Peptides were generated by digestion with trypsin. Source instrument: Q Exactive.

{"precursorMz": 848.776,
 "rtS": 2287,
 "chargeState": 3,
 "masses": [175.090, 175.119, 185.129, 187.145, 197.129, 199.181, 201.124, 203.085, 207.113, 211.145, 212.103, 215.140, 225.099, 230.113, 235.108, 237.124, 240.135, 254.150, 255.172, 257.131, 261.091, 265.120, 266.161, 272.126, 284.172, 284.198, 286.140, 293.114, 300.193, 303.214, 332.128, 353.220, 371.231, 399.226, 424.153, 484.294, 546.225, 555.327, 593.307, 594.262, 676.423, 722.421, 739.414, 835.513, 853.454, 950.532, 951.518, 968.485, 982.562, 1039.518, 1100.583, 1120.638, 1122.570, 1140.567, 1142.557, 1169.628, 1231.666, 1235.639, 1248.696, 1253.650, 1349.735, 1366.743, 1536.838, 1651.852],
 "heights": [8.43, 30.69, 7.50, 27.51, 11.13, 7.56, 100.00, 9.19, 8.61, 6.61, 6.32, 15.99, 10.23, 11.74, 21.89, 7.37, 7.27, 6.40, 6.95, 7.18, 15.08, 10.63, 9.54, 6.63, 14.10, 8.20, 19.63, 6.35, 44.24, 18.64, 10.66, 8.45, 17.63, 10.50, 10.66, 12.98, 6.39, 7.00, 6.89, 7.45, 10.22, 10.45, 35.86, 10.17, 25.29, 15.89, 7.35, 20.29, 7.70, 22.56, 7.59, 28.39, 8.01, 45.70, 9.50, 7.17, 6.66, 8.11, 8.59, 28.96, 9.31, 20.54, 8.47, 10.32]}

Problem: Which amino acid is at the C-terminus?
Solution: Lysine [K].

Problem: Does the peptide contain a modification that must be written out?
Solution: No, none.

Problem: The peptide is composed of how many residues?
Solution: Residue count: 24.

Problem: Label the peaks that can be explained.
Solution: 201.12 b2, 1140.57 y11, 300.19 b3, 739.41 y7, 1253.65 y12, 187.15 internal-LT-CO, 853.45 y8, 1039.52 y10, 1366.74 y13, 968.49 y9, 286.14 internal-DGL, 371.23 b4, 215.14 internal-LT, 261.09 internal-ME, 284.17 y2, 484.29 y4, 197.13 internal-LT-H2O, 424.15 internal-MEY, 332.13 internal-AME, 265.12 internal-EY-CO, 399.23 internal-DGLL, 1651.85 y16, 266.16 y2-H2O, 203.09 internal-AM, 1536.84 y15, 353.22 b4-H2O, 175.09 internal-AM-CO, 284.20 internal-IVA, 1235.64 y12-H2O, 1122.57 y11-H2O, 555.33 y5, 593.31 internal-PSASLH, 272.13 internal-VDG, 293.11 internal-EY, 212.10 internal-NP

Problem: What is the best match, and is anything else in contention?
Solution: SIVAMEYVDGLLLTADNPSASLHK (firm, 99%)

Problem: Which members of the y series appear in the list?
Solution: y2, y4, y5, y7, y8, y9, y10, y11, y12, y13, y15 and y16.